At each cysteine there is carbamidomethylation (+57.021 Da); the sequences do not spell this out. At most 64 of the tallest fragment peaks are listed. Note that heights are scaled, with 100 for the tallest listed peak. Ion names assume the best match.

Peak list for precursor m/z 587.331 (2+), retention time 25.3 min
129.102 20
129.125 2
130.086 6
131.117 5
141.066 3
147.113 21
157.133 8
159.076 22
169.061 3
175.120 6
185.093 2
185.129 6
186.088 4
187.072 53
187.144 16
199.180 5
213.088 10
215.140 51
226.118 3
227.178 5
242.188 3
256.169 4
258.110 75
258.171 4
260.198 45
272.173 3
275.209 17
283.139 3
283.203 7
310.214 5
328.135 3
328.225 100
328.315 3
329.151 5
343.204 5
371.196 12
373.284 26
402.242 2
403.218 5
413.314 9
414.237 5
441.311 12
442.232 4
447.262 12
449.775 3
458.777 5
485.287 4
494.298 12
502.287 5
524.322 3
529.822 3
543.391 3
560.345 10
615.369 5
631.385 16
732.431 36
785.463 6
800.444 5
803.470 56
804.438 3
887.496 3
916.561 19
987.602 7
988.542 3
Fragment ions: 129.102 is y1-H2O | 130.086 is y1-NH3 | 147.113 is y1 | 157.133 is internal AL-CO | 159.076 is a2 | 169.061 is b2-H2O | 185.129 is internal AL | 187.072 is b2 | 256.169 is internal AAL | 258.110 is b3 | 275.209 is y2 | 371.196 is b4 | 402.242 is y8 2+ | 414.237 is a5 | 442.232 is b5 | 447.262 is y4 | 449.775 is y9-H2O 2+ | 458.777 is y9 2+ | 485.287 is y10-H2O 2+ | 494.298 is y10 2+ | 529.822 is y11 2+ | 560.345 is y5 | 631.385 is y6 | 732.431 is y7 | 785.463 is y8-H2O | 803.470 is y8 | 916.561 is y9 | 987.602 is y10
Candidate: DAALATALGDKK
How sure: 99%
PTMs: none | Formula: C50H88N14O18 | Calculated monoisotopic mass: 1172.6401 Da | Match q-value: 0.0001 | Precursor neutral mass: 1172.647 Da | Residues the ladder does not order: G9-D10

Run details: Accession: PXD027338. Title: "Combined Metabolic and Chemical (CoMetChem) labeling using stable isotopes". organism=Mus musculus. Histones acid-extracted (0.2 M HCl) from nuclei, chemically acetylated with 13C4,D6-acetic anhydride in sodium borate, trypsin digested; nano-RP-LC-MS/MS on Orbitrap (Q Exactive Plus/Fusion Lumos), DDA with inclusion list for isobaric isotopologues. The sample: strain: RAW 264.7; material: histones from macrophage cell nuclei; extract: acid extraction, chemical acetylation with 13C4,D6-acetic anhydride, tryptic digest; method: nano-LC-MS/MS, Orbitrap, DDA with inclusion list. Proteolytic enzyme: trypsin. Spectra were acquired by HCD fragmentation.